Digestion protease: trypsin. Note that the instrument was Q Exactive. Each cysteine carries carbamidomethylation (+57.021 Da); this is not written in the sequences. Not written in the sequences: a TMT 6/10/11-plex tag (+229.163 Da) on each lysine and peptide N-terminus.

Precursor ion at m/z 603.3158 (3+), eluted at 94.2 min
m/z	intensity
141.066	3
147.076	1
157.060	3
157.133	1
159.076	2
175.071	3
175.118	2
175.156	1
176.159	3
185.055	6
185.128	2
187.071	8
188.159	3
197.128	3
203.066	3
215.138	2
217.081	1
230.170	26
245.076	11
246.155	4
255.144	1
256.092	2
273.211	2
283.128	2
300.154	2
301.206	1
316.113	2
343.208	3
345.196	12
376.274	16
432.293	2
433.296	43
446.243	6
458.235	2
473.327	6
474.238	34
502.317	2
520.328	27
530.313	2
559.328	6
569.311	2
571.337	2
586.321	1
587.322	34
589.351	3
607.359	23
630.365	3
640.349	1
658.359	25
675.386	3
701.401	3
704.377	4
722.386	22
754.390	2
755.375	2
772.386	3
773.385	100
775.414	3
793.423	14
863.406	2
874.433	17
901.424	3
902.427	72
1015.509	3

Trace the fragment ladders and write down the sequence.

Neutral precursor mass: 1806.926 Da, from m/z 603.3158 at charge 3+.

y-ion ladder, read starting at the C-terminus, from H2O plus a proton (19.018):
y1 376.274: +357.256 = K(+229.16)
y2 433.296: +57.022 = G
y3 520.328: +87.032 = S
y4 607.359: +87.031 = S
y5 722.386: +115.027 = a gap consistent with D
y6 793.423: +71.037 = A
How far from the last y ion to MH+? 1014.51 = a gap of unknown composition

For the b series, read from the N-terminus and start from a proton (1.007):
b1 345.196: +344.189 = D with the terminal +229.16
b2 474.238: +129.042 = E
b3 587.322: +113.084 = L/I
b4 658.359: +71.037 = A
b5 773.385: +115.026 = D
b6 902.427: +129.042 = E
b7 1015.509: +113.082 = L/I

The steps fix DELADELA<115.027>SSGK, where a mass stands for residues that they leave open. L stands for leucine or isoleucine, which have the same mass.

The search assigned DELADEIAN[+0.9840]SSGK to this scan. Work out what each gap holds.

N[+0.9840] weighs 115.027, for the gap of 115.027.
Its calculated mass is 1806.925 Da, and the precursor gives 1806.926.

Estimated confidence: secure, 99%
Assignments:
- 147.076: int(SS-CO)
- 157.060: int(SS-H2O)
- 157.133: int(LA-CO)
- 159.076: int(AD-CO)
- 175.071: int(SS)
- 185.055: int(N[+0.9840]S-H2O)
- 185.128: int(LA)
- 187.071: int(AD)
- 203.066: int(N[+0.9840]S)
- 217.081: int(DE-CO)
- 230.170: tag ion
- 245.076: int(DE)
- 300.154: int(LAD)
- 316.113: int(ADE)
- 345.196: b1
- 376.274: y1
- 433.296: y2
- 446.243: a2
- 474.238: b2
- 502.317: y3-H2O
- 520.328: y3
- 559.328: a3
- 569.311: b3-H2O
- 587.322: b3
- 589.351: y4-H2O
- 607.359: y4
- 630.365: a4
- 640.349: b4-H2O
- 658.359: b4
- 704.377: y5-H2O
- 722.386: y5
- 755.375: b5-H2O
- 773.385: b5
- 775.414: y6-H2O
- 793.423: y6
- 874.433: a6
- 902.427: b6
- 1015.509: b7